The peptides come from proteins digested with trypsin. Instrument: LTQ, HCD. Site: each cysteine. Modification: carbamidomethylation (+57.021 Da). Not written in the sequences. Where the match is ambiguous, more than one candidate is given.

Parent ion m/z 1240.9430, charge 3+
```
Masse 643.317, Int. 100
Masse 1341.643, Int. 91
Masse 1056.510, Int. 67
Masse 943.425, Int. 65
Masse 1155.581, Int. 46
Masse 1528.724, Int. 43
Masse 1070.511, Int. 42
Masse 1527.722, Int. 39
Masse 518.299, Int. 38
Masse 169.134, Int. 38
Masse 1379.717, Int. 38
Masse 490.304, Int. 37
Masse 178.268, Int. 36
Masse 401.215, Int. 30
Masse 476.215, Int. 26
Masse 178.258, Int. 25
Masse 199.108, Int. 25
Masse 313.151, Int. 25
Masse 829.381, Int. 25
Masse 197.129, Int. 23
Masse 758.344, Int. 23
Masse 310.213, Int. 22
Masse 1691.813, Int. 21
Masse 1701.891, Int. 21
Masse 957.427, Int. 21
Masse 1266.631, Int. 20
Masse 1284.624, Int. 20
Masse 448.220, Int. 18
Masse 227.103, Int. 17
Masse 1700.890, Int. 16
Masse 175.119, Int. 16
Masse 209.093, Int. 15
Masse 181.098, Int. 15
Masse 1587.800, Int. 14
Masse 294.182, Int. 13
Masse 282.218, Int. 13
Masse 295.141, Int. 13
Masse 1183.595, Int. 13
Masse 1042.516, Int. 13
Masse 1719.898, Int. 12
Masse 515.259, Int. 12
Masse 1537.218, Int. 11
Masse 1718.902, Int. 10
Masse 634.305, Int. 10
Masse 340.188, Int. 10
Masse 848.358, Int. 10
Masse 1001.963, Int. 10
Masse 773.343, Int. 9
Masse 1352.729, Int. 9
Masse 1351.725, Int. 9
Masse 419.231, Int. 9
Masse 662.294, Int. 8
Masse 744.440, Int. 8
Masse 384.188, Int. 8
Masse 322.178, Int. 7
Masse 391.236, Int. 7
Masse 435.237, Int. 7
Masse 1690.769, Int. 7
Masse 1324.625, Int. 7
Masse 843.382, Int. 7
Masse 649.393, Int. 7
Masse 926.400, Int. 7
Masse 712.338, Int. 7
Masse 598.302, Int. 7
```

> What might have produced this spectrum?
EPIPVLPTVHYNMGGIPTNYWGEVLNADGANPER
Confidence: secure, 99%

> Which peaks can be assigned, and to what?
- 169.134: int(PV-CO)
- 175.119: y1
- 197.129: int(PV)
- 199.108: a2
- 209.093: b2-H2O
- 227.103: b2
- 295.141: int(PTN-H2O)
- 310.213: int(IPV)
- 313.151: int(PTN)
- 322.178: b3-H2O
- 340.188: b3
- 384.188: y3-NH3
- 401.215: y3
- 419.231: b4-H2O
- 435.237: int(PTVH)
- 476.215: int(PTNY)
- 515.259: y4
- 518.299: b5-H2O
- 598.302: int(PTVHY)
- 634.305: y12-NH3++
- 643.317: y6
- 649.393: b6
- 662.294: int(PTNYW)
- 712.338: int(PTVHYN)
- 758.344: y7
- 829.381: y8
- 926.400: y9-NH3
- 943.425: y9
- 1001.963: y18++
- 1056.510: y10
- 1155.581: y11
- 1284.624: y12
- 1324.625: y13-NH3
- 1341.643: y13
- 1527.722: y14
- 1528.724: y14 iso1
- 1587.800: b15-H2O
- 1700.890: b16-H2O
- 1701.891: b16-H2O iso1
- 1718.902: b16
- 1719.898: b16 iso1

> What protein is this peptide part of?
Succinate dehydrogenase flavoprotein subunit (sdhA, Q2K3E5), residues 358 to 391.